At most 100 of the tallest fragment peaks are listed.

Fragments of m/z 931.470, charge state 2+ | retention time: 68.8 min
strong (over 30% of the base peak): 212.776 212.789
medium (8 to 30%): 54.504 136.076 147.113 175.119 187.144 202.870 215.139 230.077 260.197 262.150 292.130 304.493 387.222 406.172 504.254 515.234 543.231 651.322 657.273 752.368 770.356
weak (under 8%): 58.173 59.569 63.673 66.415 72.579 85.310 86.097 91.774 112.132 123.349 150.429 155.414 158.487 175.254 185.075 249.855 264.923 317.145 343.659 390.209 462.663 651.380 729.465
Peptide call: YQNHNINILTFNQSR
Est. probability: 99%
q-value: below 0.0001
Annotation: {"543.231": "b4", "752.368": "y6", "515.234": "a4", "770.356": "b6", "504.254": "y4", "175.119": "y1", "292.130": "b2", "651.322": "y5", "406.172": "b3", "262.150": "y2", "136.076": "immonium Y", "657.273": "b5", "390.209": "y3", "86.097": "immonium L/I"}

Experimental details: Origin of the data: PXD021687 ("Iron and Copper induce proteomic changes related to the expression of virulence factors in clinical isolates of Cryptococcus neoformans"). Species of origin: Cryptococcus neoformans VNI. Conditions of this sample: strain: clinical isolate 2807 (VNI); material: cytoplasmic protein extract of yeast cells; medium: minimal medium. Peptides were generated by digestion with trypsin. Recorded on Q Exactive HF.